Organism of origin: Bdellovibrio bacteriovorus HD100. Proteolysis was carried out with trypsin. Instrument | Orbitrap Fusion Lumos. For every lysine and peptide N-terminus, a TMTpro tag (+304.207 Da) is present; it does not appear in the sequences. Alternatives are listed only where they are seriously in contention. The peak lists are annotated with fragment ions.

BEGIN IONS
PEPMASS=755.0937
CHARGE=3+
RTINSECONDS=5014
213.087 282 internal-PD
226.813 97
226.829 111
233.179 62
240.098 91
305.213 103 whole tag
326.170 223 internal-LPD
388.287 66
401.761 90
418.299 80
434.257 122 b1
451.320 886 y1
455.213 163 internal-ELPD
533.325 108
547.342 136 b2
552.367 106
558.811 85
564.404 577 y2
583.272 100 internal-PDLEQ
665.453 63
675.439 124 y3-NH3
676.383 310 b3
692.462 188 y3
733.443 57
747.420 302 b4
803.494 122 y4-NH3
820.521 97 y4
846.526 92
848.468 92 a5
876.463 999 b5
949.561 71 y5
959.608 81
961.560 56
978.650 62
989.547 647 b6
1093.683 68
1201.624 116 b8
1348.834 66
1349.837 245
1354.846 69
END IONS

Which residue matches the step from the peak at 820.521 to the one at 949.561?
Subtraction gives 129.040, which matches the residue mass of glutamate (E) (129.043).

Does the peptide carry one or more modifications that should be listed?
Modifications to report: none.

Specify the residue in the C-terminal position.
K (lysine).

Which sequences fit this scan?
ELEAELPDLEQQLK, 99%